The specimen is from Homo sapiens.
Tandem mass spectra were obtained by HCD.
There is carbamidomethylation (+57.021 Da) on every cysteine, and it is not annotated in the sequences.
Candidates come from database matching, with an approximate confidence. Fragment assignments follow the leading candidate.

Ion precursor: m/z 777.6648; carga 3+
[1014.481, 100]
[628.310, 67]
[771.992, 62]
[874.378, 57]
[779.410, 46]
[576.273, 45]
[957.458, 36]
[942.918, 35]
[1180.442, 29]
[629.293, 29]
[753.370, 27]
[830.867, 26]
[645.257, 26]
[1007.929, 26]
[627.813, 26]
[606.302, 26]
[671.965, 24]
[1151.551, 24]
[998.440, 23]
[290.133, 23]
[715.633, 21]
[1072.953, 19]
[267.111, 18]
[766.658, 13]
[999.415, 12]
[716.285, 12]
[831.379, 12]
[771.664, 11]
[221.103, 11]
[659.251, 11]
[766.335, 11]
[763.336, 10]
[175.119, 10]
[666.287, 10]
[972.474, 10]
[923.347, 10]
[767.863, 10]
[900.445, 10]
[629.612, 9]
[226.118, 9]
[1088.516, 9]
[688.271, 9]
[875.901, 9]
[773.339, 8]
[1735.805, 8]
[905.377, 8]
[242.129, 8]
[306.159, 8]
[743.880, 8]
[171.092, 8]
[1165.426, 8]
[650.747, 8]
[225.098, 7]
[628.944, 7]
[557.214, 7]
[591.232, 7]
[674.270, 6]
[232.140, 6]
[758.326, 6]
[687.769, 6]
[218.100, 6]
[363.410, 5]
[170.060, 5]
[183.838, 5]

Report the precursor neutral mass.
By the relation M = (m/z − 1.00728) × 3, M is 2329.973 Da.

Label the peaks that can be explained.
y(1) 175.119, internal-HS 225.098, y(2) 232.140, internal-EH 267.111, a(2) 290.133, y(10)++ 576.273, y(5) 606.302, y(16)+++ 628.944, b(10)-NH3++ 650.747, b(10)++ 659.251, b(11)++ 687.769, b(11)++ isotope 688.271, y(18)+++ 715.633, b(12)++ 716.285, y(6) 753.370, precursor-H2O+++ 771.664, precursor-NH3+++ 771.992, y(14)++ 830.867, y(15)++ 874.378, y(7) 900.445, b(7) 923.347, y(16)++ 942.918, y(8) 957.458, y(17)-H2O++ 998.440, y(9) 1014.481, y(18)++ 1072.953, y(10) 1151.551, b(9) 1180.442

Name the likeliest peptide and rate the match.
WMEHSHDQEHGGFFTCLGR [0.99]